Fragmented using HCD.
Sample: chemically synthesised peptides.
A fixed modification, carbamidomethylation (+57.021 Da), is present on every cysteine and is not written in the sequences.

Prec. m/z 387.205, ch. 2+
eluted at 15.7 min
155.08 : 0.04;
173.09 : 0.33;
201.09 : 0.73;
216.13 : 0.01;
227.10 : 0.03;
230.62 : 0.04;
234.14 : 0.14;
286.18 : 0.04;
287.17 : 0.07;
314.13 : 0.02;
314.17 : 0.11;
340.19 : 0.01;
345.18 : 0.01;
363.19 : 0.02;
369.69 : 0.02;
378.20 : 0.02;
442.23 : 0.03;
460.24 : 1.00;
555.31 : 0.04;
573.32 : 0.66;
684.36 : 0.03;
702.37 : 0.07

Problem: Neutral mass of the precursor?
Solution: 772.395 Da = 2 × (m/z − 1.00728).

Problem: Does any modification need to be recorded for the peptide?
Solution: Modifications to report: none.

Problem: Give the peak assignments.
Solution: 234.14 -> y2 +SK, 363.19 -> y3 +E, 460.24 -> y4 +P, 230.62 -> y4++, 573.32 -> y5 +I, 287.17 -> y5++, 702.37 -> y6 +E, 201.09 -> b2 +AE, 314.17 -> b3 +I, 216.13 -> y2-H2O, 345.18 -> y3-H2O, 442.23 -> y4-H2O, 555.31 -> y5-H2O, 684.36 -> y6-H2O, 173.09 -> a2, 286.18 -> a3, 378.20 -> precursor-H2O++, 227.10 -> internal PE, 314.13 -> internal PES, 340.19 -> internal EIP

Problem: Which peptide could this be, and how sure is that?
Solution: AEIPESK
Certainty: 99%